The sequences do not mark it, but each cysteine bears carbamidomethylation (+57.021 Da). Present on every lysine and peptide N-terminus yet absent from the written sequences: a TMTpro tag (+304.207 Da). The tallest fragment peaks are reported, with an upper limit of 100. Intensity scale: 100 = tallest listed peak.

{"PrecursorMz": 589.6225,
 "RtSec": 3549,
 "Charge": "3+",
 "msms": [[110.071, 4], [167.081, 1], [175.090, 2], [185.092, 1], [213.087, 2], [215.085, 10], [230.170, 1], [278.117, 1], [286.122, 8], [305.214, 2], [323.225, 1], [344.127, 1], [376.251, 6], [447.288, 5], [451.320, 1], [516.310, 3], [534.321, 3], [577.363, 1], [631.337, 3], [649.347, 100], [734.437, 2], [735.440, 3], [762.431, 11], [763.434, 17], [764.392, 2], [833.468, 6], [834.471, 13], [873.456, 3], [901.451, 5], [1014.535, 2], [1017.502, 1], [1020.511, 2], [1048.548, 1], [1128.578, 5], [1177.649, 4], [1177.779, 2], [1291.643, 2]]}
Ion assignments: 278.117 (y2); 764.392 (b4); 901.451 (b5); 1014.535 (b6); 1128.578 (b7); 1291.643 (b8); 873.456 (a5); 110.071 (imm(H)); 305.214 (cleaved tag)
Plausible peptides:
1. CIEGHINYPTCV 0.90
Modified residues: only the fixed ones
Monoisotopic mass: 1765.8452 Da
Precursor error: +0.3 ppm
Intensity explained: 11%
Cleavages seen: 6 of 11
Measured neutral mass: 1765.846 Da
Residues whose order the peaks leave open: C1-G4, P9-T10, C11-V12

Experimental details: The sample under study is from Rattus norvegicus. Conditions of this sample: material: hippocampus; time: aged (70 weeks old at start); tmt mix: ethanol gavage and water gavage rats; fraction: 20. Digestion was done with trypsin. Measurements were performed with Q Exactive HF as the instrument.